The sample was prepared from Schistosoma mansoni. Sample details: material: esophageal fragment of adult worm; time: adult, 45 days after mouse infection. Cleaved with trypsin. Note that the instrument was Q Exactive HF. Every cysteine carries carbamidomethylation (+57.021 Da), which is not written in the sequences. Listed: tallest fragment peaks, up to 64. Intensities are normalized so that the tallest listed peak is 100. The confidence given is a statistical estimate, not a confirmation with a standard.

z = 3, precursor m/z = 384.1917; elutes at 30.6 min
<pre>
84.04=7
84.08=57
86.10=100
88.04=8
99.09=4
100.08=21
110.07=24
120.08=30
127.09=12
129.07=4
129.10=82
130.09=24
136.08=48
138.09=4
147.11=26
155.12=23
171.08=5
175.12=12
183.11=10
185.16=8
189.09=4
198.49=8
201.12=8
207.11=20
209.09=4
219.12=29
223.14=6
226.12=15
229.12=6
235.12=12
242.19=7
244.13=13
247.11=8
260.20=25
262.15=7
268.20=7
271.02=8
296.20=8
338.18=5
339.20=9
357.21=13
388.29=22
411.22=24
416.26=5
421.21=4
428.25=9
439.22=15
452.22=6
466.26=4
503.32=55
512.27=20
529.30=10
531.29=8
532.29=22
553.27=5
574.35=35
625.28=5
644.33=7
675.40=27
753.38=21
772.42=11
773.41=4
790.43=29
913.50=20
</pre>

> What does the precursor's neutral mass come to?
With 1.00728 as the proton mass, (m/z − 1.00728) × 3 = 1149.553 Da.

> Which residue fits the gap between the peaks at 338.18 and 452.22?
The observed gap, 114.04, agrees with the residue mass of asparagine (N), 114.04.

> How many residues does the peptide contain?
Number of residues: 9.

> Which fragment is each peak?
86.10: imm. L/I
136.08: imm. Y
110.07: imm. H
753.38: y6
175.12: y1
452.22: y3
553.27: y4
338.18: y2

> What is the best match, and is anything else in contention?
YPHSLTNYR (prob. 99%)
Probable co-eluting peptide: M[Oxidation]VLDTADKLK/3 at m/z 383.88, with y1 147.11, b2 247.11, y2 260.20, y3 388.29, y4 503.32, y5 574.35, y6 675.40, y7 790.43